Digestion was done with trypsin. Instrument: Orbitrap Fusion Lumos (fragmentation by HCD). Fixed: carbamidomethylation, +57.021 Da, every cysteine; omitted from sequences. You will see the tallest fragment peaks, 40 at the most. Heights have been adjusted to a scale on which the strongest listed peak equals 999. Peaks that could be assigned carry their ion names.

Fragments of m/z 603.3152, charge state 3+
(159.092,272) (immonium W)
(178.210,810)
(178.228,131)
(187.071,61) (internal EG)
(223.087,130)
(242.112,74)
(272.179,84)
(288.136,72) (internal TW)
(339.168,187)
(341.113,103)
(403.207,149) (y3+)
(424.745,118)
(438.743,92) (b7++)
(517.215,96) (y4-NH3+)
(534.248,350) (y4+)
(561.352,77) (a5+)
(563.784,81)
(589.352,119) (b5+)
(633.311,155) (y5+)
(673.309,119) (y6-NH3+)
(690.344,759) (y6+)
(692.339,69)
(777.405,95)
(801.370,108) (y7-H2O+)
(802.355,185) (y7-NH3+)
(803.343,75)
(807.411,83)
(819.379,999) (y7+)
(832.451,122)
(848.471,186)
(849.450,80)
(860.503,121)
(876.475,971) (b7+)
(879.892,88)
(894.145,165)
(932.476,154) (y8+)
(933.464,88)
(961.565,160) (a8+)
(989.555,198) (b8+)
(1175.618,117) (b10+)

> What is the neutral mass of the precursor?
Neutral mass = 3 × (m/z − 1.00728) = 1806.924 Da.

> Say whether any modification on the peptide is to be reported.
None.

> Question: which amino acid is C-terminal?
Residue: asparagine (N).

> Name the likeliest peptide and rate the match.
VSRFVTWIEGVMRNN (confidence 99%)

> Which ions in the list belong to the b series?
b5, b7, b8 and b10.